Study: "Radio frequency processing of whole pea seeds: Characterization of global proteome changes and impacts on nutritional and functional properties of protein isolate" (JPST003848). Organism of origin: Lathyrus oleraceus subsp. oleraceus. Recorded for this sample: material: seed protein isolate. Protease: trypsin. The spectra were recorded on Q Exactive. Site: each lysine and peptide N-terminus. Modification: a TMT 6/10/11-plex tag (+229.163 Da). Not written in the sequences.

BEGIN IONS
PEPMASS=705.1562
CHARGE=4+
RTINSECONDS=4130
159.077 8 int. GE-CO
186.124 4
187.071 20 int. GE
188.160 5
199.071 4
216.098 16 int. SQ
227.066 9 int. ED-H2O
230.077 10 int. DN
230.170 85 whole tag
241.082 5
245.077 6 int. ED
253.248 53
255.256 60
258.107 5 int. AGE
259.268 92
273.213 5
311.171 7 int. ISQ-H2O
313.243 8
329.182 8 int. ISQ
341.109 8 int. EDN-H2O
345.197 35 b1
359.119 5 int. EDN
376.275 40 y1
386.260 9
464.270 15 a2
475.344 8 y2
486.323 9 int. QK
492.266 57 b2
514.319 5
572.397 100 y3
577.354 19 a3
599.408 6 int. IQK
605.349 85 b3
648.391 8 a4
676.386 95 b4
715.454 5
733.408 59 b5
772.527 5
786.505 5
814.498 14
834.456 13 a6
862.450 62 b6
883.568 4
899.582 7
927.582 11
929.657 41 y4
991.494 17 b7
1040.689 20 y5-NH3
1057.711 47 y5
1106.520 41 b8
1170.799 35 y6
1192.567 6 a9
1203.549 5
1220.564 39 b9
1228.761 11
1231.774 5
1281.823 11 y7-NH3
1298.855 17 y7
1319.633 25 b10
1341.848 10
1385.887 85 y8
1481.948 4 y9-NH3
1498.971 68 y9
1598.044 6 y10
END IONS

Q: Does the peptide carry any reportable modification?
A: Yes, the peptide carries deamidation on N1.

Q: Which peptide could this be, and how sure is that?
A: {"N[Deamidated]FLAGEEDNVISQIQKPVK": "99%"}

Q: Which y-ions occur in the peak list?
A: y1, y2, y3, y4, y5, y6, y7, y8, y9 and y10.

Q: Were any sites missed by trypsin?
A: None present.

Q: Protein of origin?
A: Cupin type-1 domain-containing protein (KIW84_050650, A0A9D5AEW2, Pisum sativum), residues 396 to 414; number of other genes with the same peptide: 2.

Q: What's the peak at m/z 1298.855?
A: What appears at m/z 1298.855 is y7, namely the last 7 residues (QIQKPVK), charge 1+.